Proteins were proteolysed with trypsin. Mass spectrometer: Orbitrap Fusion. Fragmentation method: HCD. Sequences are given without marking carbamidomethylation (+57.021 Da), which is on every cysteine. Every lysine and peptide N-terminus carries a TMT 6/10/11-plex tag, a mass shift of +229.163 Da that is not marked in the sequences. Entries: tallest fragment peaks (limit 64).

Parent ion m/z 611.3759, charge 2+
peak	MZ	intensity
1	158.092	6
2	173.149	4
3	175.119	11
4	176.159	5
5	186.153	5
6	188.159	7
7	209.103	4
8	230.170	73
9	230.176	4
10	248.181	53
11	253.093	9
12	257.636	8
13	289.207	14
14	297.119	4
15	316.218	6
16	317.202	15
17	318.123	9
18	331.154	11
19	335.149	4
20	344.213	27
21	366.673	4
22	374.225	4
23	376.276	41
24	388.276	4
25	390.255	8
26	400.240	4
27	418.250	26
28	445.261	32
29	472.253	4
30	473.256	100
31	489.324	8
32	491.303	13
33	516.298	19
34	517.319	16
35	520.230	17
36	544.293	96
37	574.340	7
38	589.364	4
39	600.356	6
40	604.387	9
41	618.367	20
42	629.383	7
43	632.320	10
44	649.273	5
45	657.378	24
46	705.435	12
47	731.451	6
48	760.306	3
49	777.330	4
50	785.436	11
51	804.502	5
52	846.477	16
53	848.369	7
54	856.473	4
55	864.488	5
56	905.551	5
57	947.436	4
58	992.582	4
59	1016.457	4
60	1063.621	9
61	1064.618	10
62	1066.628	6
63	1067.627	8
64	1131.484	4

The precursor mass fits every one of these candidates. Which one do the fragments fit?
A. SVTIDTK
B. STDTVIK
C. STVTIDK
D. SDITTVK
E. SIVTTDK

Answer C: STVTIDK. b and y ions matched: 6 for A, 6 for B, 12 for C, 4 for D and 6 for E.

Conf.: near certain, 99%
Explained peaks:
mz,ion
376.276,y1 +K
491.303,y2 +D
604.387,y3 +I
705.435,y4 +T
804.502,y5 +V
905.551,y6 +T
317.202,b1 +S
418.250,b2 +T
517.319,b3 +V
618.367,b4 +T
731.451,b5 +I
846.477,b6 +D
344.213,y4-H2O 2+
400.240,b2-H2O
600.356,b4-H2O
289.207,a1
390.255,a2
489.324,a3
230.170,tag ion